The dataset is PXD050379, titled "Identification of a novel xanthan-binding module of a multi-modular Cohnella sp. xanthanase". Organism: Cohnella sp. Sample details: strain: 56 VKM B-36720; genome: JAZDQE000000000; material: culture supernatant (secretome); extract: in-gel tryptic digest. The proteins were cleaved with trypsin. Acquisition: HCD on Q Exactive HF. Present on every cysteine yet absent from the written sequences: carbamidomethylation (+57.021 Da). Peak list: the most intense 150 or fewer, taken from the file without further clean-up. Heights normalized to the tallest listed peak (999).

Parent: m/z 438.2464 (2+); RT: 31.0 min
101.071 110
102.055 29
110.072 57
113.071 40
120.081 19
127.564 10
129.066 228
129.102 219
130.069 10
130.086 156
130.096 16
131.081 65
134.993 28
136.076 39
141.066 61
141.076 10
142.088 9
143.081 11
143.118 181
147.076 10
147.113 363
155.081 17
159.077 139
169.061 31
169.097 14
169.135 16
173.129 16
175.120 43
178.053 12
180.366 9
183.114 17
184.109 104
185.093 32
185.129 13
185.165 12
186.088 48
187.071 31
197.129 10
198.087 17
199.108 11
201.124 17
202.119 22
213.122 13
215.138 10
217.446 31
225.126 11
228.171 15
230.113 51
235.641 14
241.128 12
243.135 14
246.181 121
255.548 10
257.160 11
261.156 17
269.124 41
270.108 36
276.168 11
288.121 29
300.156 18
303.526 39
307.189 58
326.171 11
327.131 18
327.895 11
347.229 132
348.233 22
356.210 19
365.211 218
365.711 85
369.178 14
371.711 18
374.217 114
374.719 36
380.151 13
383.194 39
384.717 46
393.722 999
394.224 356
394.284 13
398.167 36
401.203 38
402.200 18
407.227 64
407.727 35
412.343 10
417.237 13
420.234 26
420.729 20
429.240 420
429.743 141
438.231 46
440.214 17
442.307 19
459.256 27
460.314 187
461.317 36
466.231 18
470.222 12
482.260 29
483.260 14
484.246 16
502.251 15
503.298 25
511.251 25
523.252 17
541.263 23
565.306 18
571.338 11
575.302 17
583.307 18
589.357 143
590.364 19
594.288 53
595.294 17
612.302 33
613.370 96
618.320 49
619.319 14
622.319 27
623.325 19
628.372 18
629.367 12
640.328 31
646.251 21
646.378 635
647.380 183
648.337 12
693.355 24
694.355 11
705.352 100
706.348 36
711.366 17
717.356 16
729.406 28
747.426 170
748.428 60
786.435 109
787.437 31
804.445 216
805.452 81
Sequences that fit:
1. AGTGELTVK (high)
Elemental formula: C37H66N10O14 | Precursor mass error: +2.6 ppm | Intensity explained: 74% | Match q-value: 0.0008 | Precursor neutral mass: 874.478 Da | Order not fixed by the main ion series: none
Annotated peaks:
393.72: y8-H2O^2
646.38: y6
429.24: prec-H2O^2
147.11: y1
394.22: y8-H2O^2 13C
129.07: b2
129.10: y1-H2O
365.21: y7-H2O^2
804.45: y8
460.31: y4
647.38: y6 13C
747.43: y7
130.09: y1-NH3
589.36: y5
429.74: prec-H2O^2 13C
159.08: int GT
347.23: y3
246.18: y2
374.22: y7^2
101.07: a2
786.44: y8-H2O
365.71: y7-H2O^2 13C
805.45: y8 13C
131.08: int GT-CO
141.07: int GT-H2O
748.43: y7 13C
230.11: b3
269.12: b4-H2O
401.20: int TGEL
398.17: b5-H2O
374.72: y7^2 13C
270.11: int TGE-H2O
461.32: y4 13C
612.30: b7-H2O
169.06: int GE-H2O
187.07: int GE
787.44: y8-H2O 13C
288.12: int TGE
102.06: imm E
511.25: b6-H2O
202.12: a3
348.23: y3 13C
442.31: y4-H2O
590.36: y5 13C
300.16: int GEL
628.37: y6-H2O
711.37: b8-H2O
183.11: int TV-H2O
201.12: int TV
173.13: int TV-CO
228.17: y2-H2O
243.14: int EL
225.13: int EL-H2O
130.07: b2 13C
197.13: int LT-H2O
215.14: int LT